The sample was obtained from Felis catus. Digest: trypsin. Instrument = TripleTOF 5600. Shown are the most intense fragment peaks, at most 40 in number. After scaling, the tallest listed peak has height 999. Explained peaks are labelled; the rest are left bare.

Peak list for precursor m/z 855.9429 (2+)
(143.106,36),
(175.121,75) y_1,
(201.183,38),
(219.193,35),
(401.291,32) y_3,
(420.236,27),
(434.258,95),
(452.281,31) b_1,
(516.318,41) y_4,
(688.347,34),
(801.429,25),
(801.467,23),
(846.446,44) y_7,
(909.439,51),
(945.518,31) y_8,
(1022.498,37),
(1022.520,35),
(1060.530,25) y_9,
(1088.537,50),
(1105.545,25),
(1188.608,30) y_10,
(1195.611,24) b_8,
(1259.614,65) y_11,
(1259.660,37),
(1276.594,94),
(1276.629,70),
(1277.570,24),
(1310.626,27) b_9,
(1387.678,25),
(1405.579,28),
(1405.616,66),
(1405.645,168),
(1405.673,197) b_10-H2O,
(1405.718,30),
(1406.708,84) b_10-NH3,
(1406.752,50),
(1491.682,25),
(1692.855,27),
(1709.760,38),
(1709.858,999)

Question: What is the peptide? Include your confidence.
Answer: (+304.21)-FAQDVSQDDLIR
Certainty: 0.99
Next best: -

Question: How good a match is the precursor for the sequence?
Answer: The calculated m/z equals 855.9518; accordingly, the error equals -10.4 ppm.

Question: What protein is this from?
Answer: Vacuolar-sorting protein SNF8 (SNF8, A0ABI7ZM24), residues 135 to 146.

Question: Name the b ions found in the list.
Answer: b1, b8 and b9.

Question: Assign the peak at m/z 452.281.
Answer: That peak, m/z 452.281, is b_1: the first residue (F), charge 1+.